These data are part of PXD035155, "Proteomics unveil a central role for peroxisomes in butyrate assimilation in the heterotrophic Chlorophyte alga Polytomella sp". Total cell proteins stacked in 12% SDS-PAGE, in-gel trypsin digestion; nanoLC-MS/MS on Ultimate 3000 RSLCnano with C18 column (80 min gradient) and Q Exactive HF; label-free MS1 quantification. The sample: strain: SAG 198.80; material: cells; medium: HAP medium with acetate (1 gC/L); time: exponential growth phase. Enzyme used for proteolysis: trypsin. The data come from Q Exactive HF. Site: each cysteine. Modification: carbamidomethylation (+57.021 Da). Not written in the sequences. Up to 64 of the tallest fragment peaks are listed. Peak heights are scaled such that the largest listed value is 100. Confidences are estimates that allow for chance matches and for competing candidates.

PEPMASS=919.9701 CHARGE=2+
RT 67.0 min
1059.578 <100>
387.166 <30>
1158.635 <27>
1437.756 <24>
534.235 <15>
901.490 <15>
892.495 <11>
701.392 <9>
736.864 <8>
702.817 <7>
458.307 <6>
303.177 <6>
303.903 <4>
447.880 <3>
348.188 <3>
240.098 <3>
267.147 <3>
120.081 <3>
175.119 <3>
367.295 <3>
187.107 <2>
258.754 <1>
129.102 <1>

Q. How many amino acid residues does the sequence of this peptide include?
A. Residues: 16.

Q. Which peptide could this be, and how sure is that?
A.
1. (-17.03)-QQFFFVSASIQDVLAR, probability 99%

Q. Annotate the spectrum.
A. {"y1": 175.119, "y4": 458.307, "y6": 701.392, "y10": 1059.578, "y11": 1158.635, "b2": 240.098, "b3": 387.166, "b4": 534.235, "int(VS)": 187.107, "immonium F": 120.081}

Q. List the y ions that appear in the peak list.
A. y1, y4, y6, y10 and y11.